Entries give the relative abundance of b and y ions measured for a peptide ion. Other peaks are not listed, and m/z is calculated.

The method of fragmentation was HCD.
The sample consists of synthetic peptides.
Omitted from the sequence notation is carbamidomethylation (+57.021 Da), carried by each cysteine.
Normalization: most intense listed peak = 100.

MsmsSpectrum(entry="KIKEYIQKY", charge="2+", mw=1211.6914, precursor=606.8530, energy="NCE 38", ms2={182.08: (18, "y1"), 242.19: (35, "b2"), 310.18: (100, "y2"), 370.28: (12, "b3"), 422.22: (12, "y6^2"), 438.23: (18, "y3"), 551.32: (18, "y4"), 662.39: (41, "b5"), 714.38: (12, "y5"), 775.47: (47, "b6"), 843.42: (6, "y6"), 903.53: (29, "b7"), 971.52: (47, "y7"), 1084.60: (12, "y8")})

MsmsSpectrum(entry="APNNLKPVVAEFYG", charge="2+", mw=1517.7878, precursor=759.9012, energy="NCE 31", ms2={169.10: (7, "b2"), 239.10: (100, "y2"), 283.14: (54, "b3"), 386.17: (20, "y3"), 397.18: (16, "b4"), 467.28: (9, "b9^2"), 502.80: (15, "b10^2"), 510.27: (71, "b5"), 515.21: (3, "y4"), 567.32: (72, "b11^2"), 618.83: (7, "y11^2"), 638.36: (33, "b6"), 640.85: (29, "b12^2"), 722.39: (7, "b13^2"), 834.48: (17, "b8"), 881.44: (3, "y8"), 933.55: (27, "b9"), 1004.59: (25, "b10"), 1009.54: (5, "y9"), 1133.63: (77, "b11"), 1280.70: (43, "b12")})

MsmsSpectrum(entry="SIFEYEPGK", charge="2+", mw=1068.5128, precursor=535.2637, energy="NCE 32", ms2={147.11: (4, "y1"), 201.12: (24, "b2"), 204.13: (5, "y2"), 301.19: (100, "y3"), 348.19: (3, "b3"), 430.23: (6, "y4"), 435.21: (5, "y7^2"), 593.29: (24, "y5"), 722.34: (17, "y6"), 869.40: (51, "y7")})

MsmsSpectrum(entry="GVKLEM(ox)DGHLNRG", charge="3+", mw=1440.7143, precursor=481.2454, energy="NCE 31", ms2={157.10: (13, "b2"), 298.67: (23, "y5^2"), 327.18: (53, "y6^2"), 346.18: (30, "y3"), 384.69: (3, "y7^2"), 398.28: (17, "b4"), 458.21: (23, "y8^2"), 459.27: (70, "y4"), 492.23: (10, "b9^2"), 522.73: (47, "y9^2"), 527.32: (7, "b5"), 579.27: (100, "y10^2"), 596.33: (17, "y5"), 643.32: (93, "y11^2"), 653.35: (20, "y6"), 768.37: (13, "y7"), 789.38: (7, "b7"), 915.41: (7, "y8"), 1044.45: (3, "y9")})

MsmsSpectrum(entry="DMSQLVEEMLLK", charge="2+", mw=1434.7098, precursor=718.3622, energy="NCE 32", ms2={147.11: (24, "y1"), 260.20: (29, "y2"), 373.28: (28, "y3"), 462.17: (14, "b4"), 504.32: (33, "y4"), 575.25: (5, "b5"), 633.36: (33, "y5"), 674.32: (4, "b6"), 762.41: (86, "y6"), 861.48: (100, "y7"), 974.56: (80, "y8"), 1102.62: (9, "y9"), 1189.65: (33, "y10")})

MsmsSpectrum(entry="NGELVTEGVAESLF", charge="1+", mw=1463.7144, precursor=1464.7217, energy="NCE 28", ms2={172.07: (17, "b2"), 301.11: (44, "b3"), 414.20: (100, "b4"), 513.27: (65, "b5"), 566.28: (11, "y5"), 614.31: (31, "b6"), 722.37: (19, "y7"), 743.36: (40, "b7"), 800.38: (76, "b8"), 851.41: (12, "y8"), 899.45: (96, "b9"), 952.46: (48, "y9"), 970.48: (51, "b10"), 1099.53: (46, "b11"), 1186.56: (24, "b12")})

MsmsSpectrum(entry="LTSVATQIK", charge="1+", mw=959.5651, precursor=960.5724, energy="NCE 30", ms2={147.11: (16, "y1"), 215.14: (18, "b2"), 260.20: (11, "y2"), 388.26: (44, "y3"), 401.24: (17, "b4"), 472.28: (27, "b5"), 489.30: (100, "y4"), 560.34: (70, "y5"), 573.32: (19, "b6"), 659.41: (18, "y6"), 701.38: (32, "b7"), 746.44: (28, "y7")})